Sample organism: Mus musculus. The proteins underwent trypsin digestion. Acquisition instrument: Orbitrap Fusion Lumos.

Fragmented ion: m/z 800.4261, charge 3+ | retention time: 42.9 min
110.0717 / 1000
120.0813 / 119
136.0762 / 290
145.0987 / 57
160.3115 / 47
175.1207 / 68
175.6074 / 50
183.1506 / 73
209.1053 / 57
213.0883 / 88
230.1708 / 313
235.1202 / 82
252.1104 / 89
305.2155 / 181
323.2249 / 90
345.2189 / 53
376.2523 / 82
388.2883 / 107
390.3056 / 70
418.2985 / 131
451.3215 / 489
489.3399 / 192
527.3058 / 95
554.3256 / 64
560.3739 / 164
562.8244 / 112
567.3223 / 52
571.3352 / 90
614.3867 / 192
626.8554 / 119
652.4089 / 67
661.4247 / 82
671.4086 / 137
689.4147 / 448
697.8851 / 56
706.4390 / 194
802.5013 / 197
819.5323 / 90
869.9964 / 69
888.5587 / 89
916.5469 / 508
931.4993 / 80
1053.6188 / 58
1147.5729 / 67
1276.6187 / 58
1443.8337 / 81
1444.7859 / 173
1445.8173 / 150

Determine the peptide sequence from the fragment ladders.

From precursor m/z 800.4261 and charge 3+, the neutral mass comes to 2398.256 Da.

y series, C-terminal residue first, counted from water plus a proton (19.018):
y1 451.3215: +432.3037 = K(+304.21)
y2 614.3867: +163.0652 = Y
y3 671.4086: +57.0219 = G
y5 931.4993: +260.0907 = a gap consistent with E + M
y7 1147.5729: +216.0736 = a gap consistent with D + T, or E + S
MH+ - last y ion: 1251.69 = a stretch of undetermined residues

Stepping through the b ions from the N-terminus, beginning from a proton (1.007):
b1 418.2985: +417.2912 = L/I with the terminal +304.21
b2 489.3399: +71.0414 = A
b3 560.3739: +71.0340 = A
b4 689.4147: +129.0408 = E
b5 802.5013: +113.0866 = L/I
b6 916.5469: +114.0456 = N
b7 1053.6188: +137.0719 = H

Across the two ladders, b 1053.6188 to the complement of y 1147.5729: 199.08 = a gap consistent with A + Q

Reading, N- to C-terminus: (+304.21)-LAAELNH[199.08 Da][216.0736 Da][260.0907 Da]GYK(+304.21) (unresolved stretches are given as masses). L is written for L/I.

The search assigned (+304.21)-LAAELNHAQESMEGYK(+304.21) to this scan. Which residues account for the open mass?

Gap 199.08 -> AQ (199.096)
Gap 216.0736 -> ES (216.075)
Gap 260.0907 -> ME (260.083)
Peptide mass: 2398.245 Da (calculated).

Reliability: very high
Assigned peaks:
451.3215: y1
614.3867: y2
671.4086: y3
931.4993: y5
1147.5729: y7
418.2985: b1
489.3399: b2
560.3739: b3
689.4147: b4
802.5013: b5
916.5469: b6
1053.6188: b7
527.3058: b7++
562.8244: b8++
626.8554: b9++
390.3056: a1
661.4247: a4
209.1053: internal HA
252.1104: internal NH
110.0717: Imm-H
136.0762: Imm-Y
305.2155: cleaved tag